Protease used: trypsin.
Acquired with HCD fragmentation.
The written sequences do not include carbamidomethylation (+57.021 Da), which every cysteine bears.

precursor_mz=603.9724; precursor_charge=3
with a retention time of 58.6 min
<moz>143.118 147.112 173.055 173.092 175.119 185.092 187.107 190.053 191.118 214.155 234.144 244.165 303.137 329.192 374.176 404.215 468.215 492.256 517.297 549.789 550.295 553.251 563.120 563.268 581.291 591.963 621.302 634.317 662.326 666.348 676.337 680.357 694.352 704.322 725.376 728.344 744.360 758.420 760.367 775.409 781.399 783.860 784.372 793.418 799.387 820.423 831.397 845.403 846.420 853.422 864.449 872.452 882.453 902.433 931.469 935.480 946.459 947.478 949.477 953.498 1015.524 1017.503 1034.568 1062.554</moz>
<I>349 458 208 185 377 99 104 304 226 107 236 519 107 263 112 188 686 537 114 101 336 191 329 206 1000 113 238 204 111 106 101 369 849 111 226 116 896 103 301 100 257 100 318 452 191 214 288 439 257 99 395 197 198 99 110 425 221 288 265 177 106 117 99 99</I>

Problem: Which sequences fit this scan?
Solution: LTHNDIVATTYLSM[+15.9949]SK, 99%

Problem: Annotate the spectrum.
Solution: 147.112 y1; 234.144 y2; 468.215 y4; 581.291 y5; 744.360 y6; 845.403 y7; 946.459 y8; 1017.503 y9; 694.352 b6; 793.418 b7; 864.449 b8; 404.215 y4-CH4SO; 517.297 y5-CH4SO; 680.357 y6-CH4SO; 882.453 y8-CH4SO; 676.337 b6-H2O; 775.409 b7-H2O; 947.478 b9-H2O

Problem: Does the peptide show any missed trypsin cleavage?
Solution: The peptide contains none.